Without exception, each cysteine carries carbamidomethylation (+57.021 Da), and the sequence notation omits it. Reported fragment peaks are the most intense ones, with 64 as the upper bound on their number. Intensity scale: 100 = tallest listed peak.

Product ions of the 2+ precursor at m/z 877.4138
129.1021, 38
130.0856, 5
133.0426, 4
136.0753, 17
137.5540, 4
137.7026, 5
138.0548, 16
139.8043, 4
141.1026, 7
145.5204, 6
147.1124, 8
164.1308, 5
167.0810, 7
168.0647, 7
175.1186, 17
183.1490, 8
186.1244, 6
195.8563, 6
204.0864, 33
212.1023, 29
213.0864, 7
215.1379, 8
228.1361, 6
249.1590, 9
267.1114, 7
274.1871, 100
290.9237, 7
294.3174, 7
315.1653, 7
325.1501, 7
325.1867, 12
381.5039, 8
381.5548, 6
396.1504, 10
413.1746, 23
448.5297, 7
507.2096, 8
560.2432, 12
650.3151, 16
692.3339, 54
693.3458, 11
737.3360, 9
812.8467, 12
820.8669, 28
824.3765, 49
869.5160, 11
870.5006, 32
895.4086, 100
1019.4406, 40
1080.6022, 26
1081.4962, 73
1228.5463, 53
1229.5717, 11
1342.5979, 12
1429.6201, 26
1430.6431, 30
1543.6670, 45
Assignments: 175.12 = y(1) +R | 274.19 = y(2) +V | 650.32 = y(6) | 737.34 = y(7) +S | 824.38 = y(8) +S | 895.41 = y(9) +A | 1081.50 = y(10) +W | 1228.55 = y(11) +F | 1342.60 = y(12) +N | 1429.62 = y(13) +S | 1543.67 = y(14) +N | 820.87 = y(15)^2 +P | 325.19 = b(3) +IPN | 183.15 = a(2) | 212.10 = int PN | 413.17 = int PNSN | 560.24 = int PNSNF
What it could be:
  IPNSNFWASSSSSDVR - 99%
Mods: none | Formula: C75H112N22O27 | Calculated monoisotopic mass: 1752.8067 Da | Explained intensity: 55% | Cleavages seen: 12 of 15 | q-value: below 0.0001 | Protein: CNTNAP2 (MEDL_49520, A0A8S3TT67) | Residues: 50-65

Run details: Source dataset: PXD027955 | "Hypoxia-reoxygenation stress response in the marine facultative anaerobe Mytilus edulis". The sample under study is from Mytilus edulis. Digestion: trypsin. What were the spectra measured on? Q Exactive.